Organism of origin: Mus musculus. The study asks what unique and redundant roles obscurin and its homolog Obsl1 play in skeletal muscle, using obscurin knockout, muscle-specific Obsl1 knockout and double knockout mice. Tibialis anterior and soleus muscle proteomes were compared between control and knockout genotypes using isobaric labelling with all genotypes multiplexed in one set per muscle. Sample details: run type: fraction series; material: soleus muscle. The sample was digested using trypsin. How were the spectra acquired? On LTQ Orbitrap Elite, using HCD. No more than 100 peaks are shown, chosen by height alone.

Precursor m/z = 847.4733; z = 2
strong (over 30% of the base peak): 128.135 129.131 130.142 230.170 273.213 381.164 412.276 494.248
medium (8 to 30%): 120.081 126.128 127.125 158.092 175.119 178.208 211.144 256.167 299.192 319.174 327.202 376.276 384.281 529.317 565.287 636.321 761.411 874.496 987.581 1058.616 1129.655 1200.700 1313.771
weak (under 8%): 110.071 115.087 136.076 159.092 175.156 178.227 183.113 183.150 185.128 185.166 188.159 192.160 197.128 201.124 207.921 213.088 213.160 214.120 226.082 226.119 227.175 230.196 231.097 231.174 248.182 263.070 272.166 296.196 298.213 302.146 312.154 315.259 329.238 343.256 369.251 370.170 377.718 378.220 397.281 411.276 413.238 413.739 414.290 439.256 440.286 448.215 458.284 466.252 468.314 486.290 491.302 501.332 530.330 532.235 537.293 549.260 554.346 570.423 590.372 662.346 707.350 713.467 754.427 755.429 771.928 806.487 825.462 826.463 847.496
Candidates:
1. (+229.16)-C(+47.98)LAAALIVLTESGR (confidence 90%)
Mods: a TMT 6/10/11-plex tag on the N-terminus and trioxidation on C1
Theoretical neutral mass: 1692.9283 Da
Mass error: +2.2 ppm
Backbone bonds with an ion: 12 of 13
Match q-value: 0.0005
Protein's organism: Mus musculus
Precursor neutral mass: 1692.932 Da
Order not shown by the fragments: S12-G13
Labelled peaks:
* 126.128 = reporter
* 127.125 = reporter
* 128.135 = reporter
* 129.131 = reporter
* 130.142 = reporter
* 158.092 = y1-NH3
* 175.119 = y1
* 214.120 = int(AAA)
* 230.170 = tag ion
* 231.174 = tag ion iso1
* 256.167 = int(LAA)
* 298.213 = int(ALI)
* 302.146 = y3-NH3
* 319.174 = y3
* 327.202 = int(LAAA)
* 369.251 = int(AALI)
* 381.164 = b1
* 397.281 = int(ALIV)
* 448.215 = y4
* 466.252 = a2
* 494.248 = b2
* 532.235 = y5-NH3
* 537.293 = a3
* 549.260 = y5
* 565.287 = b3
* 636.321 = b4
* 662.346 = y6
* 707.350 = b5
* 761.411 = y7
* 874.496 = y8
* 987.581 = y9
* 1058.616 = y10
* 1129.655 = y11
* 1200.700 = y12
* 1313.771 = y13